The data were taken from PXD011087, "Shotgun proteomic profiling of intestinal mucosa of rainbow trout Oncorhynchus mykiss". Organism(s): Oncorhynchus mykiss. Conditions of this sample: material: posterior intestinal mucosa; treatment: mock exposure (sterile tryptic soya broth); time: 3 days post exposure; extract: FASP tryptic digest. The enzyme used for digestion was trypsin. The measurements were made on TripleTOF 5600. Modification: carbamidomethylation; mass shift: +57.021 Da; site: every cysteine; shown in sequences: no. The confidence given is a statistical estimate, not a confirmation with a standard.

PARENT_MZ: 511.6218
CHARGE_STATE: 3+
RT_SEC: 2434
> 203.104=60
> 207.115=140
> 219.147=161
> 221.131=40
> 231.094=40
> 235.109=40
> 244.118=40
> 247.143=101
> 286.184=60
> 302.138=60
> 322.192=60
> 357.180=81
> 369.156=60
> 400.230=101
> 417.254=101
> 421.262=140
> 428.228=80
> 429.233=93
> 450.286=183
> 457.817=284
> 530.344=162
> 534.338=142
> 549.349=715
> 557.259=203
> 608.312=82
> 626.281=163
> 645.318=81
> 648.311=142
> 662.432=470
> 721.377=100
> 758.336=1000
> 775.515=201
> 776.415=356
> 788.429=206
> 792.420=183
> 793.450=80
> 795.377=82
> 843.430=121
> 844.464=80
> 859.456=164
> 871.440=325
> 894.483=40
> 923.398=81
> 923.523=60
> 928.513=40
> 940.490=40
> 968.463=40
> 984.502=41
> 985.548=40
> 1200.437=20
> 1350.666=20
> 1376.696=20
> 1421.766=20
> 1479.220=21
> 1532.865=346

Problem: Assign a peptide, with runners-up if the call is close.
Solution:
1. RAEAESNLIVFRK	99%

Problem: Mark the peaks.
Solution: 219.147 -> internal VF-CO, 247.143 -> internal VF, 286.184 -> y2-NH3+, 400.230 -> a4+, 428.228 -> b4+, 450.286 -> y3+, 549.349 -> y4+, 557.259 -> b5+, 626.281 -> b6-H2O+, 662.432 -> y5+, 758.336 -> b7+, 775.515 -> y6+, 843.430 -> a8+, 871.440 -> b8+, 984.502 -> b9+

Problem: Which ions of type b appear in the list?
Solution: b4, b5, b7, b8 and b9.